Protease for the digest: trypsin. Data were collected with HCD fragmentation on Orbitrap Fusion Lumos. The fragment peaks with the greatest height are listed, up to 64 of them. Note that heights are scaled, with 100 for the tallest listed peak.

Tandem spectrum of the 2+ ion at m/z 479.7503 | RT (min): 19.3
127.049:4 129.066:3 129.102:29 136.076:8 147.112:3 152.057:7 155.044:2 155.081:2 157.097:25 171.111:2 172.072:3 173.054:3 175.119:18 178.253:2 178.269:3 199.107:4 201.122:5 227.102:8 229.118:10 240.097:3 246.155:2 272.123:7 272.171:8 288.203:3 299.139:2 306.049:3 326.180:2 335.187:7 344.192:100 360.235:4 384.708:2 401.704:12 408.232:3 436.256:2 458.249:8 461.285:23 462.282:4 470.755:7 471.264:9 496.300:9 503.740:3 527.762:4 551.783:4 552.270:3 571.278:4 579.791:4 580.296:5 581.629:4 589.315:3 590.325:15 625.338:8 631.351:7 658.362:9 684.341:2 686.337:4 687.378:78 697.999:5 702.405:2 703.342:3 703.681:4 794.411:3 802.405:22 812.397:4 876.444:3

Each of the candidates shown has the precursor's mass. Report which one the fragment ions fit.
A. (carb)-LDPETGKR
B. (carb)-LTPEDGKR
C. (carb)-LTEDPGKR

(A)
Match counts for b and y ions: 10 for A, 5 for B and 5 for C.

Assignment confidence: fairly confident
Matched peaks: a1 129.102 | b1 157.097 | y1 175.119 | int PE-CO 199.107 | int PE 227.102 | b2 272.123 | y6-H2O²⁺ 335.187 | y6²⁺ 344.192 | y3 360.235 | y7²⁺ 401.704 | y4 461.285 | y5 590.325 | y6 687.378 | y7 802.405